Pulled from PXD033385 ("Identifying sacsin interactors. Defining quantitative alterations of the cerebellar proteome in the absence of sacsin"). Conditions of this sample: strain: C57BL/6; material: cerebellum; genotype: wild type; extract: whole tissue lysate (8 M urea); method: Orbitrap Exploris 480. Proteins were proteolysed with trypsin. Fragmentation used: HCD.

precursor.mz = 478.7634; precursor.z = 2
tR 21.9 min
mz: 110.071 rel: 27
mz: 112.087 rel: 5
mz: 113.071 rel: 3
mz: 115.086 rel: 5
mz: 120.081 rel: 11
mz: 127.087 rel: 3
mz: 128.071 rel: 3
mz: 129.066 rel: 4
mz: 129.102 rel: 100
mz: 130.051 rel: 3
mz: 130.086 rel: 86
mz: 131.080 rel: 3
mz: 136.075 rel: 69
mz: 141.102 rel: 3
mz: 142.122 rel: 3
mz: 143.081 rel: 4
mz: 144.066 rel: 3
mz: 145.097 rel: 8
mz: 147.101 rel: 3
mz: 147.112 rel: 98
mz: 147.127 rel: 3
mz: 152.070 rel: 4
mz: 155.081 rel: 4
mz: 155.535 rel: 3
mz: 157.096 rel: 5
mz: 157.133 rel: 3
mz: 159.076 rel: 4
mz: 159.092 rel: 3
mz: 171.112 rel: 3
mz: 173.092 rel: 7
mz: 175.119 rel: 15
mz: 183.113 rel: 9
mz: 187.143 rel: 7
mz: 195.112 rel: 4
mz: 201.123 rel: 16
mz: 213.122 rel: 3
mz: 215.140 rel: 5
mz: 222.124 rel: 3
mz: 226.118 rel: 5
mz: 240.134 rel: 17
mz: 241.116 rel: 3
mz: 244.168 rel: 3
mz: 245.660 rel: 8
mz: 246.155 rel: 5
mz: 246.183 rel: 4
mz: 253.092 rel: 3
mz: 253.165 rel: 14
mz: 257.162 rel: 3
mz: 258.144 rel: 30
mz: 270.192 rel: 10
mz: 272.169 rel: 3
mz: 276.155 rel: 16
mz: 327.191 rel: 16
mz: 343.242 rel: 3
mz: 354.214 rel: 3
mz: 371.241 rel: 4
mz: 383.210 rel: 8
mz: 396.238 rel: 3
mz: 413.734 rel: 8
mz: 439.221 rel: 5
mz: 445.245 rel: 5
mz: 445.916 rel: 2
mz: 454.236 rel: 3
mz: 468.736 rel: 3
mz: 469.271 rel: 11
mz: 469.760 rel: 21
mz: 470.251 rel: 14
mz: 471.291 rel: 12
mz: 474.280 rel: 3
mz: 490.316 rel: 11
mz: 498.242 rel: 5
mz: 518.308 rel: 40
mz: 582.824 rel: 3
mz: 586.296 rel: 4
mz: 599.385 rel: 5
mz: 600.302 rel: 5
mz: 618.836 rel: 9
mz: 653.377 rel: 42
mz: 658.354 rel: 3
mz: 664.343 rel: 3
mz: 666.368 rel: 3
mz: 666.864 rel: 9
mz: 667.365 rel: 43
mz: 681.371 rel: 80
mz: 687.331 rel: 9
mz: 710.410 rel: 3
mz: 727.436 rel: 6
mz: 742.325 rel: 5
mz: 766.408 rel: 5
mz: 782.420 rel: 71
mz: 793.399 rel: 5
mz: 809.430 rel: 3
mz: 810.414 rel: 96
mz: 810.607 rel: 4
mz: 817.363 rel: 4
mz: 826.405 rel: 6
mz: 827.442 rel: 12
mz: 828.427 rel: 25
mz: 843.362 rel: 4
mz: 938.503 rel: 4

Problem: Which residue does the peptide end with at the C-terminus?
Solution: Lysine, written K.

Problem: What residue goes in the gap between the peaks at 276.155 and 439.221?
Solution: Taking the difference yields 163.066, in agreement with tyrosine (Y), residue mass 163.063.

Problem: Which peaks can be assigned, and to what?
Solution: [(147.112, "y1 +K"), (276.155, "y2 +E"), (439.221, "y3 +Y"), (687.331, "y5 +TF"), (270.192, "b2 +LR"), (371.241, "b3 +T"), (518.308, "b4 +F"), (681.371, "b5 +Y"), (810.414, "b6 +E"), (129.102, "y1-H2O"), (130.086, "y1-NH3"), (258.144, "y2-H2O"), (826.405, "y6-NH3"), (253.165, "b2-NH3"), (354.214, "b3-NH3"), (664.343, "b5-NH3"), (343.242, "a3"), (490.316, "a4"), (653.377, "a5"), (782.420, "a6"), (469.760, "p-H2O 2+"), (470.251, "p-NH3 2+"), (112.087, "immonium R-NH3"), (120.081, "immonium F"), (136.075, "immonium Y")]

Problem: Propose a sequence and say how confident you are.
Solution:
* LRTFYEK, 0.99

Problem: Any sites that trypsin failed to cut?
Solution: The enzyme failed to cut after R2, giving a count of 1.

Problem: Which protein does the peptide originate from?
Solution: Small ribosomal subunit protein eS6 (RPS6, P62753, Homo sapiens), residues 24 to 30; it is shared, with other genes numbering 1.